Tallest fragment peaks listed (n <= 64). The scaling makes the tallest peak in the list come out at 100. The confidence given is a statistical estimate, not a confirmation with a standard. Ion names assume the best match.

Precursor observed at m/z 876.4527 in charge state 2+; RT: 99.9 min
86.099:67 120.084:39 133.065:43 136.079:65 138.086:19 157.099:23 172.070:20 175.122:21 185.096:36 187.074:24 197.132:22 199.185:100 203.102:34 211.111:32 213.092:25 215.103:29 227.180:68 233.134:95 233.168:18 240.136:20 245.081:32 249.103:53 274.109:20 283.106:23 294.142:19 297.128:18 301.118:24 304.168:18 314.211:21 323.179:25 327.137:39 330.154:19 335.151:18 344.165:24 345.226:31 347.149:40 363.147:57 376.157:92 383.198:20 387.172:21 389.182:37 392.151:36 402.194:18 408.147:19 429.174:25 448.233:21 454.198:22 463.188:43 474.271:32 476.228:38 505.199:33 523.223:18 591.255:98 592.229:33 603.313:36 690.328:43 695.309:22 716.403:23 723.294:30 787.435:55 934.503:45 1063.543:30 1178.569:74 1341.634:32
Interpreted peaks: [(175.122, "y1+ +R"), (345.226, "y3+ +GI"), (474.271, "y4+ +E"), (603.313, "y5+ +E"), (716.403, "y6+ +I"), (787.435, "y7+ +A"), (934.503, "y8+ +F"), (1063.543, "y9+ +E"), (1178.569, "y10+ +D"), (1341.634, "y11+ +Y"), (227.180, "b2+ +II"), (314.211, "b3+ +S"), (199.185, "a2+"), (505.199, "internal-PYDE"), (86.099, "Imm-L/I"), (120.084, "Imm-F"), (136.079, "Imm-Y")]
Interpretation: IISPYDEFAIEEGIR
Confidence in the match: very strong, 99%
Not ruled out: nothing close
Modifications: none
Chemical formula: C80H122N18O26
Monoisotopic mass: 1750.8778 Da
Precursor error: +7.5 ppm
Bond coverage: 12 of 14
Precursor neutral mass: 1750.891 Da

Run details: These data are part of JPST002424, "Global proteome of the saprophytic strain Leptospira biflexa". The study catalogues the global proteome of the saprophytic spirochete Leptospira biflexa serovar Patoc strain Patoc 1 (Paris). It compares the proteome with that of pathogenic Leptospira interrogans by orthology analysis. The runs are gel sections of SDS-PAGE lanes of L. biflexa protein samples. Recorded for this sample: organism: Leptospira biflexa; strain: serovar Patoc strain Patoc 1 (Paris); fraction: gel section 10. Protease for the digest: trypsin. Analysis was carried out on Q Exactive.